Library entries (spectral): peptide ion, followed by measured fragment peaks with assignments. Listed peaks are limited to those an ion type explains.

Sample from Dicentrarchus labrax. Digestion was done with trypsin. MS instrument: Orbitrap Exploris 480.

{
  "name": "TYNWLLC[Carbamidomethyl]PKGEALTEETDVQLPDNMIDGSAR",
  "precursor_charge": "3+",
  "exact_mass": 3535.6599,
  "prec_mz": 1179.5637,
  "data": [[175.119, 44, "y1"], [228.135, 34, "internal VQ"], [231.098, 26, "internal TE"], [237.124, 40, "a2"], [265.118, 36, "b2"], [301.130, 27, "internal NW"], [379.161, 71, "b3"], [390.209, 204, "y4"], [505.237, 87, "y5"], [538.246, 75, "y10 2+"], [565.239, 53, "b4"], [594.786, 34, "y11 2+"], [596.344, 34, "internal PKGEAL"], [618.321, 45, "y6"], [678.328, 55, "b5"], [749.359, 29, "y7"], [773.398, 28, "b6-H2O"], [774.388, 38, "b6-NH3"], [791.410, 45, "b6"], [863.404, 117, "y8"], [951.440, 31, "b7"], [978.433, 46, "y9"], [1058.459, 32, "y10-NH3"], [1061.493, 33, "b18 2+"], [1075.484, 999, "y10"], [1188.568, 230, "y11"], [1299.606, 75, "y12-NH3"], [1316.626, 197, "y12"], [1398.672, 37, "y13-NH3"], [1415.701, 62, "y13"], [1530.736, 52, "y14"]]
}
Match probability: 99%

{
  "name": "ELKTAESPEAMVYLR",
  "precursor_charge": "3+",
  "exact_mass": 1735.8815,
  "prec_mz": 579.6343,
  "data": [[136.076, 49, "immonium Y"], [173.091, 50, "internal TA"], [175.090, 77, "internal AM-CO"], [175.119, 263, "y1"], [185.092, 79, "internal SP"], [199.108, 230, "internal PE-CO"], [203.085, 54, "internal AM"], [203.122, 89, "internal MV-CO"], [215.138, 162, "a2"], [217.081, 43, "internal ES"], [225.123, 52, "b2-H2O"], [227.103, 396, "internal PE"], [231.116, 37, "internal MV"], [271.177, 72, "y2-NH3"], [277.154, 43, "internal YL"], [288.202, 97, "y2"], [298.141, 146, "internal PEA"], [314.133, 46, "internal ESP"], [353.220, 36, "b3-H2O"], [419.718, 64, "b8-H2O 2+"], [434.239, 62, "y3-NH3"], [451.266, 603, "y3"], [454.267, 46, "b4-H2O"], [472.271, 47, "b4"], [480.751, 98, "y8-H2O 2+"], [489.757, 296, "y8 2+"], [493.242, 45, "b9 2+"], [525.303, 126, "b5-H2O"], [543.316, 39, "b5"], [550.335, 801, "y4"], [654.349, 81, "b6-H2O"], [672.354, 60, "b6"], [681.376, 738, "y5"], [741.379, 283, "b7-H2O"], [752.412, 999, "y6"], [759.387, 257, "b7"], [863.445, 155, "y7-H2O"], [881.452, 337, "y7"], [967.473, 73, "b9-H2O"], [978.509, 158, "y8"], [985.487, 76, "b9"], [1038.513, 39, "b10-H2O"], [1056.527, 80, "b10"]]
}
Match probability: 99%

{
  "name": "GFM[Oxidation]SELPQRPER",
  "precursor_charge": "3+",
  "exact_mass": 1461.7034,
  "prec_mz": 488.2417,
  "data": [[120.081, 733, "immonium F"], [175.119, 222, "y1"], [177.102, 933, "a2"], [205.097, 232, "b2"], [383.202, 89, "y3-H2O"], [391.717, 359, "y6 2+"], [448.259, 383, "y7 2+"], [512.780, 162, "y8 2+"], [547.294, 108, "y9-H2O 2+"], [556.295, 999, "y9 2+"], [597.815, 759, "y10-CH4SO 2+"], [629.813, 486, "y10 2+"], [765.399, 139, "y6-NH3"]]
}
Match probability: 99%

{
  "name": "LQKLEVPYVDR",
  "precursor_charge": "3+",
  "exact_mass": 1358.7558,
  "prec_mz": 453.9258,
  "data": [[136.076, 70, "immonium Y"], [175.119, 319, "y1"], [225.123, 48, "b2-NH3"], [233.128, 174, "internal PY-CO"], [242.150, 155, "b2"], [243.132, 29, "internal LE"], [261.123, 114, "internal PY"], [273.121, 47, "y2-NH3"], [290.146, 79, "y2"], [306.690, 34, "b5 2+"], [325.168, 701, "y5 2+"], [356.225, 28, "b6 2+"], [370.246, 36, "b3"], [389.214, 409, "y3"], [465.320, 46, "b4-H2O"], [470.300, 92, "internal KLEV"], [535.254, 30, "y4-NH3"], [552.276, 604, "y4"], [559.813, 37, "y9 2+"], [594.355, 31, "b5-H2O"], [612.371, 207, "b5"], [614.841, 31, "y10-H2O 2+"], [632.304, 48, "y5-NH3"], [649.330, 999, "y5"], [711.437, 84, "b6"], [748.398, 31, "y6"], [877.446, 41, "y7"], [990.531, 64, "y8"]]
}
Match probability: 99%